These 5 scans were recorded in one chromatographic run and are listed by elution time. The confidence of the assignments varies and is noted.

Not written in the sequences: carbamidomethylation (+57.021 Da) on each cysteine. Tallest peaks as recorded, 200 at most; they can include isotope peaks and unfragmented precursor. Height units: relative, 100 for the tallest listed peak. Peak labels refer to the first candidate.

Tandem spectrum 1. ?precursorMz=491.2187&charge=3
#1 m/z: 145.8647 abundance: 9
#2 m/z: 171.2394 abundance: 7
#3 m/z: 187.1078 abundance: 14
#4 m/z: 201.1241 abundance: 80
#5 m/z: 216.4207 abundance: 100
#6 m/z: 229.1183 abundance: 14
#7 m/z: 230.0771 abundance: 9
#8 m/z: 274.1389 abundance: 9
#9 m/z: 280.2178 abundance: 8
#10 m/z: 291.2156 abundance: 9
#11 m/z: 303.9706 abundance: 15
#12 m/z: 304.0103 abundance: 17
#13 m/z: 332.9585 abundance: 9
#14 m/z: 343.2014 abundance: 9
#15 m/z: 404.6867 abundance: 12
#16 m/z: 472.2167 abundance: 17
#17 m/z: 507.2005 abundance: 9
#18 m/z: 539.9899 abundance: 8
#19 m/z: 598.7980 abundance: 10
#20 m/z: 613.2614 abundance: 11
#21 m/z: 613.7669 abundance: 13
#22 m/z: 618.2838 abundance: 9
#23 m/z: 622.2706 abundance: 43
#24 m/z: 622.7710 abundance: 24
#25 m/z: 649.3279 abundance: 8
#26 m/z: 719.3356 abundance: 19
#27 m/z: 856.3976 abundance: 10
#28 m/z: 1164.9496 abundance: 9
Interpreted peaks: y6 at 618.2838 | y7 +T at 719.3356 | y8 +H at 856.3976 | y9^2 +S at 472.2167 | y12^2 +NDA at 622.2706 | b2 +DI at 229.1183 | y12-H2O^2 at 613.2614 | y12-NH3^2 at 613.7669 | a2 at 201.1241 | int(ND) at 230.0771 | y12^2 isotope at 622.7710
Putative peptide: DINDASHTEGAEGR [fairly confident]
Chemical formula: C57H90N20O26; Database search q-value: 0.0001; Protein: LRR binding FLII interacting protein 1 (LRRFIP1, A0A3Q1MHP5)

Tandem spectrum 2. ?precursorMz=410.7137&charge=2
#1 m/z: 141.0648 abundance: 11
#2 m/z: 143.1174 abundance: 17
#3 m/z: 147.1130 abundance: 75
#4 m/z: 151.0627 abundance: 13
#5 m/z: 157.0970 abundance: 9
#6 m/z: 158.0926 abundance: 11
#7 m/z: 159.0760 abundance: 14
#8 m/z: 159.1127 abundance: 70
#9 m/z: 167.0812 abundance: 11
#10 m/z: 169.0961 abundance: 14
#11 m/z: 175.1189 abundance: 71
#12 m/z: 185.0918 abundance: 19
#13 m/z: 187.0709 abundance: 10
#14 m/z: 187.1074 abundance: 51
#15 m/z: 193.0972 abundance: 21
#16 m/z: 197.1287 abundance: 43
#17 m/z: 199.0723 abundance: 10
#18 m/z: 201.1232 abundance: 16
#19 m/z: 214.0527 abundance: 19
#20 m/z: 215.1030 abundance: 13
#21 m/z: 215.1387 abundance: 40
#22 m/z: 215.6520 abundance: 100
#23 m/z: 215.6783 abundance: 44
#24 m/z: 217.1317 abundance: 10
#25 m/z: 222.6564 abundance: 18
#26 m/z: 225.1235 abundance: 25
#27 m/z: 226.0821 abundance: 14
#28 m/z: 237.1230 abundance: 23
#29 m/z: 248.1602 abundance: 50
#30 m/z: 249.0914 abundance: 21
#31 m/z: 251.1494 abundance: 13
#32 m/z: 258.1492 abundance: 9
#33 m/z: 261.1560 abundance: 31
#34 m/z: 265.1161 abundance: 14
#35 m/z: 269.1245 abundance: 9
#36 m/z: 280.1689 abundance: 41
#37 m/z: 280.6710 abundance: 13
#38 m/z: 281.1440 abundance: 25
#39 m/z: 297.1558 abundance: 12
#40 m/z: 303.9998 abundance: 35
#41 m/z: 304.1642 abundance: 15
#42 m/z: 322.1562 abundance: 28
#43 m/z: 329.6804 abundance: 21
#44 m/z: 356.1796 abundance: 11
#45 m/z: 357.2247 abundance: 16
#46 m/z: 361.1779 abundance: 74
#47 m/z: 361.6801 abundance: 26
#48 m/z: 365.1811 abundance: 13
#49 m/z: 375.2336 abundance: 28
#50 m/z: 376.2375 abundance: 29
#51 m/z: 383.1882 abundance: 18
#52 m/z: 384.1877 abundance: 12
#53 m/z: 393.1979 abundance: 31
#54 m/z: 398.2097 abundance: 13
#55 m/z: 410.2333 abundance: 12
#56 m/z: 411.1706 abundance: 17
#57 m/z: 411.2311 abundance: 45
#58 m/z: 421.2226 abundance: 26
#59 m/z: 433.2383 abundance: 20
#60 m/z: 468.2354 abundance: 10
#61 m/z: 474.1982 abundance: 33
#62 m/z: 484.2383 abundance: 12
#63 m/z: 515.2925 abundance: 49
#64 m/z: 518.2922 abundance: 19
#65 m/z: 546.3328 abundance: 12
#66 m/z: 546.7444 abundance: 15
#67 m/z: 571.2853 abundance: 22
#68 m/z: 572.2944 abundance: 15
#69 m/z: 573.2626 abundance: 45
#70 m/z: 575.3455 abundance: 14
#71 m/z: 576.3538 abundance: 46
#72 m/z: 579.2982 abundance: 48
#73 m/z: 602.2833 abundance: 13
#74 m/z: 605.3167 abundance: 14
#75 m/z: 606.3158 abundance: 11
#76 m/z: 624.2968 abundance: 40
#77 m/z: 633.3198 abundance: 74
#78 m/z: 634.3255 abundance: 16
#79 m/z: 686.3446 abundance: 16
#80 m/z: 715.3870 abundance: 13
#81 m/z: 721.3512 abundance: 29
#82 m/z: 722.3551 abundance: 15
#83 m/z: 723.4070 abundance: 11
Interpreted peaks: y1 +K at 147.1130 | y2 +T at 248.1602 | y5 +FND at 624.2968 | y6 +P at 721.3512 | y6^2 at 361.1779 | b2 +VP at 197.1287 | b5 +FND at 573.2626 | y6^2 isotope at 361.6801 | y6 isotope at 722.3551
Putative peptide: VPFNDTK [leaning]

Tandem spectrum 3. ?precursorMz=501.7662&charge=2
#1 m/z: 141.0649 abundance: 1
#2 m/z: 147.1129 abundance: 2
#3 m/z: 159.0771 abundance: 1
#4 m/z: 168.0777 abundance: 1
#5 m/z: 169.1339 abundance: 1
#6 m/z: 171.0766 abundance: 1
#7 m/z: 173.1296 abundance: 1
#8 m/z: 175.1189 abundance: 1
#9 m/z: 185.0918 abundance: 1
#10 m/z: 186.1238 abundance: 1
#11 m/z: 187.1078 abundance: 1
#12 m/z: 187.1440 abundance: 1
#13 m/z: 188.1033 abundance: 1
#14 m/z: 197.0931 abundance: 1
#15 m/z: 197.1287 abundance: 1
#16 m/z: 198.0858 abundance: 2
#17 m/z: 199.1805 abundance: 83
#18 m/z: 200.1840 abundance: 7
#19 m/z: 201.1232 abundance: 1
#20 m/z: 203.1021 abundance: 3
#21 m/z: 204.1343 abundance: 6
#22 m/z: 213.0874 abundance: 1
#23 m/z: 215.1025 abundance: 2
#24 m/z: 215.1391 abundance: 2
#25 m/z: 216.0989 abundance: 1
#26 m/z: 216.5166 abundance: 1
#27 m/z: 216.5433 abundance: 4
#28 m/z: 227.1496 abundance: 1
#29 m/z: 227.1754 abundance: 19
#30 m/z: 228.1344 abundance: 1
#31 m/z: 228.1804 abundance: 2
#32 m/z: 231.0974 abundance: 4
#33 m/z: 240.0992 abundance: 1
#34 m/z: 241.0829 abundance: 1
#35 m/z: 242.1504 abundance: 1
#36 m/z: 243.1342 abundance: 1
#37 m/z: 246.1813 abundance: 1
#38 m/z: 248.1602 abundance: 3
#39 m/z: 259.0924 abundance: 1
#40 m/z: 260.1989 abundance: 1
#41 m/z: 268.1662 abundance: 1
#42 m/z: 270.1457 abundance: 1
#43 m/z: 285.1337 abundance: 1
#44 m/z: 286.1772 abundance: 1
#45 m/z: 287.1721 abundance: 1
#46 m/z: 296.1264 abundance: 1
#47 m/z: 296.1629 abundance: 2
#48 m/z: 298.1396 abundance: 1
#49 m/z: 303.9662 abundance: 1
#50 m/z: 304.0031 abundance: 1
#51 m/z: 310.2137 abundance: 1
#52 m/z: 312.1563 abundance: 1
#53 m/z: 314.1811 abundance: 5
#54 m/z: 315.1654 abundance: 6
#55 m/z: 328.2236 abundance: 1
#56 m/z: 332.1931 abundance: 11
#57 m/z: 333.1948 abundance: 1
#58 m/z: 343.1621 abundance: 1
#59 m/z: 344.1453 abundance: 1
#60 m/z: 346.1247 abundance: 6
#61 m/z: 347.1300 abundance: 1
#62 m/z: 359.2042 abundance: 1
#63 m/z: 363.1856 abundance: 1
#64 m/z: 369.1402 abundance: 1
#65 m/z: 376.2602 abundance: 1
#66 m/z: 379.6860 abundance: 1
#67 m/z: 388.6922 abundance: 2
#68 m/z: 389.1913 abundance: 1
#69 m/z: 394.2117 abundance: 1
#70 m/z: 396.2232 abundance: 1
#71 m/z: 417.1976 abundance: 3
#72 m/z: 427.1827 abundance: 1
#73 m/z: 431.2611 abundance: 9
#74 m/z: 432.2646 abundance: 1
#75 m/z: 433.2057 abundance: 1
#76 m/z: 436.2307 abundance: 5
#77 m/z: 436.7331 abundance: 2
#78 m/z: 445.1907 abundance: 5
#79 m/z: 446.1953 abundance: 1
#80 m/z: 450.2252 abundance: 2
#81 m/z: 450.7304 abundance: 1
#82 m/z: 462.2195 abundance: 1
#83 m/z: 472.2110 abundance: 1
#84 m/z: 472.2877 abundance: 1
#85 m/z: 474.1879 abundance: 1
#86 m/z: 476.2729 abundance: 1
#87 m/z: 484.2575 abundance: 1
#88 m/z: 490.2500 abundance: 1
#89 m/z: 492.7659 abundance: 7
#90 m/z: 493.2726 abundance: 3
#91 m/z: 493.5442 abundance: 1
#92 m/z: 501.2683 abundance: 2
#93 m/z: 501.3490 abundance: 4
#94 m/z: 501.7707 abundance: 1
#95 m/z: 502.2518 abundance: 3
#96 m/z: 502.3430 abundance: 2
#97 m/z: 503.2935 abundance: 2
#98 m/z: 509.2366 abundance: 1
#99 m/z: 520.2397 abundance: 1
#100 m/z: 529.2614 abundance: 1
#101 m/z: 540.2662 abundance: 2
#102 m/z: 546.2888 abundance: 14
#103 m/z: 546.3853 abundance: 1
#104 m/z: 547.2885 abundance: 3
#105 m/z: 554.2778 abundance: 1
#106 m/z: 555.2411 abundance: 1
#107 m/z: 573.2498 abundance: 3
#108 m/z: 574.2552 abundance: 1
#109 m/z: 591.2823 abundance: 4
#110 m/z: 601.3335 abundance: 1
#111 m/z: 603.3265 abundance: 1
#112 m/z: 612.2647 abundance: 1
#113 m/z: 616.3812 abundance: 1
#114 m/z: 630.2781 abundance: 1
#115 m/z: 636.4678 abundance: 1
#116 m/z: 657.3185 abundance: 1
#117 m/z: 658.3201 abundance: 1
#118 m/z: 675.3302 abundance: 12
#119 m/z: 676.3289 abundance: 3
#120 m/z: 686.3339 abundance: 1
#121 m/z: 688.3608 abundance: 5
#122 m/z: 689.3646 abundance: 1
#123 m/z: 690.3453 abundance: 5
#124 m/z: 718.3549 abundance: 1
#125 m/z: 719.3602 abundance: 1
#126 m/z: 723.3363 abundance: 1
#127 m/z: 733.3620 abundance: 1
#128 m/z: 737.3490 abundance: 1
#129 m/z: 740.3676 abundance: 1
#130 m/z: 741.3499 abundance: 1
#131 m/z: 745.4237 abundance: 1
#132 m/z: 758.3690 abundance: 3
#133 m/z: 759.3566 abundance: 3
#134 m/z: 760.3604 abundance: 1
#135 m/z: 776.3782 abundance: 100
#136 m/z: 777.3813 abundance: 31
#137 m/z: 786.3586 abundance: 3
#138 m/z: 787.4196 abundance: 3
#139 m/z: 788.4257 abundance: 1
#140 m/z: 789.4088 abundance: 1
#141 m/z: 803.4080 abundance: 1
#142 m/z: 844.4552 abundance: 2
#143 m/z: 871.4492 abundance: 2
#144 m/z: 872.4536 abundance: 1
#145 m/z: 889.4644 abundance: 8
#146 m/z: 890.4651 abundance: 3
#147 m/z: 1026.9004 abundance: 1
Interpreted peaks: y1 +R at 175.1189 | y3 +SP at 359.2042 | y4 +L at 472.2877 | y5 +E at 601.3335 | y6 +S at 688.3608 | y7 +V at 787.4196 | y7^2 at 394.2117 | y8 +G at 844.4552 | b2 +AS at 159.0771 | b3 +G at 216.0989 | b4 +V at 315.1654 | b2-H2O at 141.0649 | b3-H2O at 198.0858 | a3 at 188.1033 | a4 at 287.1721 | parent-H2O^2 at 492.7659 | y6 isotope at 689.3646 | y7 isotope at 788.4257
Putative peptide: ASGVSELSPR [fairly confident]
Chemical formula: C41H71N13O16; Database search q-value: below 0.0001; Protein: Thyroid hormone receptor associated protein 3 (THRAP3, A0A3Q1NI32)
Likely interfering peptide: LITEDVQGK (2+), giving y1 at 147.1129 | y2 at 204.1343 | b2 at 227.1754 | b3 at 328.2236 | y3 at 332.1931 | y4 at 431.2611 | y5 at 546.2888 | y6 at 675.3302 | y7 at 776.3782 | y8 at 889.4644

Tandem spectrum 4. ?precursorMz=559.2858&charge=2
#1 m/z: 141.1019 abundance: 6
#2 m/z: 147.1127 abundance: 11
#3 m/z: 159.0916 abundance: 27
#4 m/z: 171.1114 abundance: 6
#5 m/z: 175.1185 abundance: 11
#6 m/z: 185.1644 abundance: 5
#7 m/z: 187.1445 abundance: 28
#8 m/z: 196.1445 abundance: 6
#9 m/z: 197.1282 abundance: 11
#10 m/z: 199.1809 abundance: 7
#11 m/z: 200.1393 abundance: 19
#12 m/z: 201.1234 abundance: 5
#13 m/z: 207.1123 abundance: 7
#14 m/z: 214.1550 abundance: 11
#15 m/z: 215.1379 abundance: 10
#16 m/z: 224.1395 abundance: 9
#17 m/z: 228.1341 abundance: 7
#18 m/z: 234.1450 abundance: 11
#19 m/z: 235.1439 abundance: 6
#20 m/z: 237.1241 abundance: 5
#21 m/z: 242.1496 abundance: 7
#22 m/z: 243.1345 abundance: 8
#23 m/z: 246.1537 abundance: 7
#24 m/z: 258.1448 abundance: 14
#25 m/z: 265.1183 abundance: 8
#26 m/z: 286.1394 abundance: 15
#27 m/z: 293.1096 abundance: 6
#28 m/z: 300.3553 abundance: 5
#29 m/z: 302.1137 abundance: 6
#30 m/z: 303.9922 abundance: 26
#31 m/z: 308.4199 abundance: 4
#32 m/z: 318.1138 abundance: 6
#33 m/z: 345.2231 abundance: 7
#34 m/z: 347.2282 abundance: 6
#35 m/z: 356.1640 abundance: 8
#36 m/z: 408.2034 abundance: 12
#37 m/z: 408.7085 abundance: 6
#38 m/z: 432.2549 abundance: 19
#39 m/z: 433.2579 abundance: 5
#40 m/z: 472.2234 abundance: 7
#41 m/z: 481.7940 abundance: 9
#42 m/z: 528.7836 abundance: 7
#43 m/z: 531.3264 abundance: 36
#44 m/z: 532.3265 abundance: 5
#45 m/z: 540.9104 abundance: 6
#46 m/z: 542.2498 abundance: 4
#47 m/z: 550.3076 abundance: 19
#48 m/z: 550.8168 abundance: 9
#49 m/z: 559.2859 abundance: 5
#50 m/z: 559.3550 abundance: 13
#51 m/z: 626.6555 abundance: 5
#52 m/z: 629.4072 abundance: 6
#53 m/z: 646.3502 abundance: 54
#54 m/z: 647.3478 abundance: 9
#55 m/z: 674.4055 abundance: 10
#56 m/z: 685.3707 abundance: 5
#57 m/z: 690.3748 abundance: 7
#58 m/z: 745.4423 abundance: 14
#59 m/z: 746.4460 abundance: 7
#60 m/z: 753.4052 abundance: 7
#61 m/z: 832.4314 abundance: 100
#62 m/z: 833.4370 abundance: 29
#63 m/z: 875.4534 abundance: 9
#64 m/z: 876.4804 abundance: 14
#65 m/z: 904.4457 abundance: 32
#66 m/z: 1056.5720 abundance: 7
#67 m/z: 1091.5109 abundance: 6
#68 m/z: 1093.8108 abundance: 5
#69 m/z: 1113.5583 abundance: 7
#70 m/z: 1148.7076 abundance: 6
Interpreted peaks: y1 +R at 175.1185 | y2 +A at 246.1537 | y3 +V at 345.2231 | y4 +S at 432.2549 | y5 +V at 531.3264 | y6 +D at 646.3502 | y7 +W at 832.4314 | b3 +DGI at 286.1394 | b4 +W at 472.2234 | y7-NH3^2 at 408.2034 | a3 at 258.1448 | parent^2 at 559.2859 | int(GI) at 171.1114 | int(WD) at 302.1137 | imm W at 159.0916 | y7-NH3^2 isotope at 408.7085 | y4 isotope at 433.2579 | y5 isotope at 532.3265 | y6 isotope at 647.3478 | y7 isotope at 833.4370
Putative peptide: DGIWDVSVAR [confident]
Chemical formula: C49H76N14O16; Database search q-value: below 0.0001; Protein: WD repeat-containing protein 37 (WDR37, A0ABI0NSG5)
Likely interfering peptide: QLMADLVISK (2+), giving y1 at 147.1127 | y2 at 234.1450 | b2 at 242.1496 | y3 at 347.2282 | y6 at 674.4055 | y7 at 745.4423 | y8 at 876.4804

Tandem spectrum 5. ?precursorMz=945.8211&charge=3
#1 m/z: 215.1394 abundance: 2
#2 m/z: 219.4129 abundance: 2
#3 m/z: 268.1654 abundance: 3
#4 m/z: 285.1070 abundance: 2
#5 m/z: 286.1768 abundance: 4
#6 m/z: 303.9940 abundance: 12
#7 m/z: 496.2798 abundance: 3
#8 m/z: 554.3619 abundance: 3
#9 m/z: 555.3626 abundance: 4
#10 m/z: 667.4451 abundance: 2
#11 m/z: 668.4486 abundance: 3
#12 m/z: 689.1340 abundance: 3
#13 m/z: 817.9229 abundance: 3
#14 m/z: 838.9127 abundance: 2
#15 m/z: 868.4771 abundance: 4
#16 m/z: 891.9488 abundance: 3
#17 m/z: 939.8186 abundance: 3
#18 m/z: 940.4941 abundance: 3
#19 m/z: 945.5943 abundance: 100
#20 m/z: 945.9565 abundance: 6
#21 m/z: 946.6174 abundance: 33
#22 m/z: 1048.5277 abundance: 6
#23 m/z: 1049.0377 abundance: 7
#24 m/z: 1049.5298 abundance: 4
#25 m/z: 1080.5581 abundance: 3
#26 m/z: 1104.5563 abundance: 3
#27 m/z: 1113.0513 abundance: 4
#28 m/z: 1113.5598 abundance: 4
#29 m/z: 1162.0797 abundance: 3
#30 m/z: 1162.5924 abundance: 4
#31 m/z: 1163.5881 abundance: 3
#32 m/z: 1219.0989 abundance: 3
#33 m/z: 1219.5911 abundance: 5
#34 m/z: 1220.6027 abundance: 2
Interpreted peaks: y7 at 868.4771 | y15^2 at 817.9229 | y19^2 at 1048.5277 | y21^2 +VQ at 1162.0797 | y22^2 +N at 1219.0989 | b3 +LAT at 286.1768 | b3-H2O at 268.1654 | b5-NH3 at 496.2798 | b21-H2O^2 at 1080.5581 | parent-H2O^3 at 939.8186 | y19^2 isotope at 1049.0377 | y22^2 isotope at 1219.5911
Putative peptide: LATLNVQGQEFESGGSVIHPLNLHM[+15.9949]K [tentative]

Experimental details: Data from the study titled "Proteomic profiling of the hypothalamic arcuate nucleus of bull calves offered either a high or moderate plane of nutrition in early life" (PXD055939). Material from Bos taurus was analysed. The study asks how a high versus moderate plane of nutrition from 2 to 12 weeks of age affects the proteome of the hypothalamic arcuate nucleus in dairy bull calves, in the context of earlier reproductive development. Arcuate nucleus tissue was collected at 12 weeks of age from calves in both diet groups and analysed by label-free proteomics, alongside miRNA and mRNA sequencing. Tissue homogenised with beads, protein extracted and digested with the PreOmics iST kit; peptides in 3% acetonitrile/0.1% formic acid analysed by label-free nanoLC-MS/MS on an M-Class UPLC coupled to a Q Exactive HF-X; MaxQuant/Andromeda search. Conditions of this sample: material: hypothalamic arcuate nucleus. The proteins were cleaved with trypsin. The technique used to fragment the peptides was HCD.